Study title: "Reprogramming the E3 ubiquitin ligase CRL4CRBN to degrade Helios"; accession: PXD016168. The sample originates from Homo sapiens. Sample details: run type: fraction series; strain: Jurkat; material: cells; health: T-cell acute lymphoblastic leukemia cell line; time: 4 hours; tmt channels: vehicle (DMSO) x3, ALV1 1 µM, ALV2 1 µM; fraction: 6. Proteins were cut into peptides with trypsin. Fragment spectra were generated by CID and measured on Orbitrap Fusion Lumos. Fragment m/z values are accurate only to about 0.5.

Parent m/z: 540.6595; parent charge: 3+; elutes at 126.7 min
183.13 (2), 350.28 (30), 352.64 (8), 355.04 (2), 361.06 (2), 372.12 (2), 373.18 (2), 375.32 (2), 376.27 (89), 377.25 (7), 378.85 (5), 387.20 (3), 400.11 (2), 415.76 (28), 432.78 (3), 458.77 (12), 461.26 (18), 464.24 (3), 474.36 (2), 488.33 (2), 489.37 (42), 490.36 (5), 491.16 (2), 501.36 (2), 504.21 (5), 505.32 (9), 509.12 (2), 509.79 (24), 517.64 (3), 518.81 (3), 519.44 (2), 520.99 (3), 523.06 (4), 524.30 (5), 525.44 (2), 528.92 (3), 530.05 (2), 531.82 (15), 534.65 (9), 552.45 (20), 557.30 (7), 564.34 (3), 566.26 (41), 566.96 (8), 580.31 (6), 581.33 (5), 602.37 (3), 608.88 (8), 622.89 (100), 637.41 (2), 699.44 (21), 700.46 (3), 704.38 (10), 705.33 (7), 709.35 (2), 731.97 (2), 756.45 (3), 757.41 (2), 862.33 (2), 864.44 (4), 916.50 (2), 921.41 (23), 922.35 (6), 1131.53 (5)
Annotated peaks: [(376.27, "y1 +K[TMT6plex]"), (489.37, "y2 +I"), (602.37, "y3 +L"), (699.44, "y4 +P"), (350.28, "y4^2+"), (756.45, "y5 +G"), (378.85, "y5^2+"), (916.50, "y6 +C[Carbamidomethyl]"), (458.77, "y6^2+"), (557.30, "b3 +[TMT6plex]-TIL"), (704.38, "b4 +M[Oxidation]"), (864.44, "b5 +C[Carbamidomethyl]"), (432.78, "b5^2+"), (921.41, "b6 +G"), (461.26, "b6^2+"), (509.79, "b7^2+ +P"), (1131.53, "b8 +L"), (566.26, "b8^2+"), (622.89, "b9^2+ +I"), (534.65, "precursor-18^3+"), (377.25, "y1 13C"), (490.36, "y2 13C"), (700.46, "y4 13C"), (922.35, "b6 13C")]
Peptide candidates:
  [TMT6plex]-TILM[Oxidation]C[Carbamidomethyl]GPLIK[TMT6plex]: 99%
Modified residues: a TMT 6/10/11-plex tag on the N-terminus, oxidation on M4, carbamidomethylation on C5 and a TMT 6/10/11-plex tag on K10
Formula: C67[13C]8H132N14[15N]2O18S2
Calculated mass: 1618.9556 Da
Explained intensity: 71%
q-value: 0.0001
Protein's organism: Homo sapiens